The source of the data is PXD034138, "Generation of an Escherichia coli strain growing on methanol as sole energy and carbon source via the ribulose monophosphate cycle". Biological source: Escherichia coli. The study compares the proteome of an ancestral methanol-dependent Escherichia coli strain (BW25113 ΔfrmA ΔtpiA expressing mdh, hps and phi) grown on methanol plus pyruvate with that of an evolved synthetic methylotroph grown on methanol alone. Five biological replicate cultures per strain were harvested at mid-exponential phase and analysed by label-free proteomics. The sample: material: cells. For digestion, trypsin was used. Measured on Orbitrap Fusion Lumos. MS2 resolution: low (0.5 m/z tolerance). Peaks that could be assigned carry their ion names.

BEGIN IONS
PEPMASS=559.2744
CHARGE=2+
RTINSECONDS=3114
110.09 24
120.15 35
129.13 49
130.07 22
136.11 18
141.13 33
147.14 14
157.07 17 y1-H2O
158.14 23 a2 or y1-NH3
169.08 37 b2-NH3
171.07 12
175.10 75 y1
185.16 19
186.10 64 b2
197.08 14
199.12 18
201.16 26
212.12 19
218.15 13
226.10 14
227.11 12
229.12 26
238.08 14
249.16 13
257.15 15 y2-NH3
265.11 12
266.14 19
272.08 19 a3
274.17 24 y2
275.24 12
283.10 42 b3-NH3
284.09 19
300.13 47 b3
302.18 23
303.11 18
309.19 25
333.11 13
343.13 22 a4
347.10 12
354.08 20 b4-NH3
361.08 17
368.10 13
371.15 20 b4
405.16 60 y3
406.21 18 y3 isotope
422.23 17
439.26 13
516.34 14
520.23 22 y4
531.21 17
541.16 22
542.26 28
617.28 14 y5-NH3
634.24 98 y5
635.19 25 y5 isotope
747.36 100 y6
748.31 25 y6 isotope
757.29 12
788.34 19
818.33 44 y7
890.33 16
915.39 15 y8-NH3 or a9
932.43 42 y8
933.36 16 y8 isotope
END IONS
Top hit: ANNAINDMVR
Confidence: confident, 99%
PTMs: none; Formula: C44H76N16O16S; Theoretical neutral mass: 1116.5346 Da; Bond coverage: 8 of 9; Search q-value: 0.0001; Taxon: Escherichia coli